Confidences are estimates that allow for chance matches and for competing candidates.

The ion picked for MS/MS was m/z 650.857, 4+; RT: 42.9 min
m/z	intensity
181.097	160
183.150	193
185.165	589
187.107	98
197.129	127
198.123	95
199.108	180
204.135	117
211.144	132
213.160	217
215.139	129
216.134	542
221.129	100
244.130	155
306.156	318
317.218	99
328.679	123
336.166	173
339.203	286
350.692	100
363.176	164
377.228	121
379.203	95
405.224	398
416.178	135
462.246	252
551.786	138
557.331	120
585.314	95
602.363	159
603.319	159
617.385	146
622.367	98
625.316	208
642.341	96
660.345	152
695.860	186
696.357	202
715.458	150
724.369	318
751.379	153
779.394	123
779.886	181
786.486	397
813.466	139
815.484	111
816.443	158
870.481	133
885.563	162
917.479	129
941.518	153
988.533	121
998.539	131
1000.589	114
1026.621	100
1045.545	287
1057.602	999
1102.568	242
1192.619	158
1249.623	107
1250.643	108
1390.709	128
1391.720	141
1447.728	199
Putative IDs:
1. IVPAHVPTPIQPTFGGATH[Carbamidomethyl]SAFGLK - 70%
2. IVPAHVPTPIQPTFGGATHSAFGLK[Carbamidomethyl] - 15%
Localization is not certain.
Observed mass: 2599.399 Da
Assignments under the best match:
mz,ion
185.165,a2
213.160,b2
306.156,internal PAH
317.218,y3
339.203,internal PIQ
405.224,internal VPAH
551.786,y11^2+
617.385,b6
622.367,y6
625.316,y12^2+
660.345,b19^3+
724.369,y14^2+
779.394,y15-H2O^2+
779.886,y15-NH3^2+
815.484,b8
816.443,y7
917.479,y8
988.533,y9
1045.545,y10
1102.568,y11
1249.623,y12
1447.728,y14

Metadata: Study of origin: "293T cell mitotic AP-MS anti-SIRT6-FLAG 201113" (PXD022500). The biological material was derived from Homo sapiens. Experimental condition: strain: HEK293T; material: cells; treatment: paclitaxel (mitotic arrest); time: mitosis; medium: DMEM with 10% fetal bovine serum; extract: anti-FLAG immunoprecipitation, in-gel digest. The digest was prepared with trypsin. The peptide ions were fragmented by HCD; the mass spectrometer was Q Exactive HF.